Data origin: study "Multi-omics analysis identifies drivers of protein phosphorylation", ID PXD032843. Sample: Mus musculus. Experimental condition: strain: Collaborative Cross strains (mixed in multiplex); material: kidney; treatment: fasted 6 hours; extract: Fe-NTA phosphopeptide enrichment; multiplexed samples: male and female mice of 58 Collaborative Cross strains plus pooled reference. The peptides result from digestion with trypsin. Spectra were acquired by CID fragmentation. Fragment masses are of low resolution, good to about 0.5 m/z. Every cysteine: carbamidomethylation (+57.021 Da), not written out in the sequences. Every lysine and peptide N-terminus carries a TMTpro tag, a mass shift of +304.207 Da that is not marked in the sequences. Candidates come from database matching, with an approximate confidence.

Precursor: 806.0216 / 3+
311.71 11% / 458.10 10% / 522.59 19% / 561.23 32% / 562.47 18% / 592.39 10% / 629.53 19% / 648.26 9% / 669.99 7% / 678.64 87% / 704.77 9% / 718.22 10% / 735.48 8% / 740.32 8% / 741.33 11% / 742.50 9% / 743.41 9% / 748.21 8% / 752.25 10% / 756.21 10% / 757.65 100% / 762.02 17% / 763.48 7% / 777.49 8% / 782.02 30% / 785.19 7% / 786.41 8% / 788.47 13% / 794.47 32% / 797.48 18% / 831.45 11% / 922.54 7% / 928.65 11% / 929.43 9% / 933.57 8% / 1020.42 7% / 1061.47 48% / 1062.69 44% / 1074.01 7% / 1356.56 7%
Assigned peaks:
561.23: y4
648.26: y5 +S
678.64: y11++
718.22: b3 +YSY
831.45: b4 +L
1061.47: b6 +TE
928.65: b13++
922.54: y15-H2O++
763.48: b10-H2O++
629.53: y11-H3PO4++ or y10++
Call: YSYLTEPSMS(+79.97)PQSPCER (0.75); else YSYLTEPSMSPQS(+79.97)PCER (0.15); else other (0.10)
Localization is not certain.
From protein: Ankyrin-3 (Ank3, G5E8K5)
Residues: 1461-1477
Protein's organism: Mus musculus